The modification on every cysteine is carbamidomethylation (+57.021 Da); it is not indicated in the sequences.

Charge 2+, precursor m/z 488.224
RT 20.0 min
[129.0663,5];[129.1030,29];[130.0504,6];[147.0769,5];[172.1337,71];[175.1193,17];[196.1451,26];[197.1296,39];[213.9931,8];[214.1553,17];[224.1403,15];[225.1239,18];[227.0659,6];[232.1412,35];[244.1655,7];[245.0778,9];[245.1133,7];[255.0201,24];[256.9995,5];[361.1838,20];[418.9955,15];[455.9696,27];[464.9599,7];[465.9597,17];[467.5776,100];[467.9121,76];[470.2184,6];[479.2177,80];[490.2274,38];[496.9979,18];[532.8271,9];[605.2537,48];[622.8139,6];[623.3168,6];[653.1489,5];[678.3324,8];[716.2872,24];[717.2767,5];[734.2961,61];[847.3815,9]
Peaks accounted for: y1 at 175.1193, a2 at 214.1553, b2-18 at 224.1403, b2-17 at 225.1239, ED-18 internal at 227.0659, y2 at 232.1412, ED internal at 245.0778, y3 at 361.1838, prec-18^2 at 479.2177, y4 at 490.2274, y5 at 605.2537, y6-18 at 716.2872, y6-17 at 717.2767, y6 at 734.2961, y7 at 847.3815
Putative peptide: QLEDEEGR (firm)
Share of listed intensity explained: 43% | Cleavages seen: 7 of 7 | Protein: Hyaluronan mediated motility receptor (HMMR, O75330) | Position in protein: 554-561 | Protein's organism: Homo sapiens

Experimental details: This sample is of Homo sapiens origin. Peptides were produced with trypsin as the protease. Acquired with HCD fragmentation.